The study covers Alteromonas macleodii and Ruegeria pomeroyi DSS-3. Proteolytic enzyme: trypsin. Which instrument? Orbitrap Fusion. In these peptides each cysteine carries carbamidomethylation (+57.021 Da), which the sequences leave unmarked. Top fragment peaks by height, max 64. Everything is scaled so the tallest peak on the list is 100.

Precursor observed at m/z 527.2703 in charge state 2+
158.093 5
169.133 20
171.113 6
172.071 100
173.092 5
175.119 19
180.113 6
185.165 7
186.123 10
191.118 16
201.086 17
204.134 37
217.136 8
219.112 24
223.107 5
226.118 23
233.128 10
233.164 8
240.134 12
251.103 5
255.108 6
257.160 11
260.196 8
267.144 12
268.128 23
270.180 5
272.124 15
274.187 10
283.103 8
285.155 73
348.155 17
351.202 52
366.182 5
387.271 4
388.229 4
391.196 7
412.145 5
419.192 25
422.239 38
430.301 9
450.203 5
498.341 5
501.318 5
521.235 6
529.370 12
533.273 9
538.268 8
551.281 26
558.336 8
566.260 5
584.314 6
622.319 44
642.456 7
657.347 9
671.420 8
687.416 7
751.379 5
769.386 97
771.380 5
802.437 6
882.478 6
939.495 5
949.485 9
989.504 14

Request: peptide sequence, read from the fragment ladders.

Converting the precursor at m/z 527.2703 (2+) to neutral mass gives 1052.526 Da.

Reading from the C-terminal end, the y series starts at water plus a proton (19.018):
y2 204.134: +185.116 = a gap that may be G + K (this step gives no order)
y3 351.202: +147.068 = F
y4 422.239: +71.037 = A
y5 551.281: +129.042 = E
y6 622.319: +71.038 = A
y7 769.386: +147.067 = F
y8 882.478: +113.092 = L/I
y9 939.495: +57.017 = G
Going from the last y ion to the whole peptide (MH+): 114.04 = N

b fragments, read from the N-terminus, starting with one proton (1.007):
b2 172.071: +171.064 = a gap that may be G + N (this step gives no order)
b3 285.155: +113.084 = L/I

Combined: NGLFAEAF<185.116>. These steps give only the mass of each gap. Any L could be I.

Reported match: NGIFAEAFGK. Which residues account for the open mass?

The gap of 185.116 is GK, calculated 185.116.
Peptide mass: 1052.529 Da (calculated).

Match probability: 0.99
Matched peaks: internal-GI (171.113), b2 (172.071), internal-AE-CO (173.092), y2-H2O (186.123), internal-FA-CO (191.118), internal-AE (201.086), y2 (204.134), internal-FA (219.112), a3 (257.160), b3-H2O (267.144), b3-NH3 (268.128), internal-AEA (272.124), b3 (285.155), internal-FAE (348.155), y3 (351.202), internal-FAEA (419.192), y4 (422.239), y5-H2O (533.273), y5 (551.281), y6 (622.319), y7-H2O (751.379), y7 (769.386), y8 (882.478), y9 (939.495)